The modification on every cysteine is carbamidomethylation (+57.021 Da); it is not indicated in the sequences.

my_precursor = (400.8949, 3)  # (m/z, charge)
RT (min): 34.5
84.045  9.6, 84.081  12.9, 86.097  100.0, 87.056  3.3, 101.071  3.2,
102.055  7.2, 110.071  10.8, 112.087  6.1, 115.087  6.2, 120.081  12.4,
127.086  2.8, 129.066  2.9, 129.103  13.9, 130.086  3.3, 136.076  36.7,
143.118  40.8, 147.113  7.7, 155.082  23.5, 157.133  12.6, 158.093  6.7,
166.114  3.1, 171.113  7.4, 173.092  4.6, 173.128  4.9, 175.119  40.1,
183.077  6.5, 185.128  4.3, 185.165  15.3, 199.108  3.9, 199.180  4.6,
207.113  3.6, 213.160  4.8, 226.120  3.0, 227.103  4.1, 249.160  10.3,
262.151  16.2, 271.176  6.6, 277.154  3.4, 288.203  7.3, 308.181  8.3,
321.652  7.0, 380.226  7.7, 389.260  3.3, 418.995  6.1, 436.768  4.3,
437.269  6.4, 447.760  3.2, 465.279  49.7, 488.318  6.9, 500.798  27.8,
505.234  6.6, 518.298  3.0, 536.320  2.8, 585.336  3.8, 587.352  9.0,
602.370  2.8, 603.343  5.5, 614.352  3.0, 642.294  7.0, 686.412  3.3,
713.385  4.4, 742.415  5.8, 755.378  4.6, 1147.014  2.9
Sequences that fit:
#1 EAAGIRDSLIR - 0.99
Error: +0.5 ppm
Matched intensity: 54%
Bonds covered: 9 of 10
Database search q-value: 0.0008
Measured neutral mass: 1199.663 Da
Stretches of unproven order: S8-L9
Ion assignments:
immonium E-H2O	84.045
immonium L/I	86.097
internal AG-CO	101.071
a1	102.055
immonium R-NH3	112.087
internal AG	129.066
internal GI-CO	143.118
y1-NH3	158.093
internal GI	171.113
a2	173.092
y1	175.119
b2-H2O	183.077
y2-NH3	271.176
y2	288.203
y6^2+	380.226
y7^2+	436.768
y8^2+	465.279
y4	488.318
y9^2+	500.798
y10^2+	536.320
y5-H2O	585.336
y5	603.343
y6-NH3	742.415

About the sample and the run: The sample was digested using trypsin. Recorded with HCD fragmentation (instrument: Q Exactive).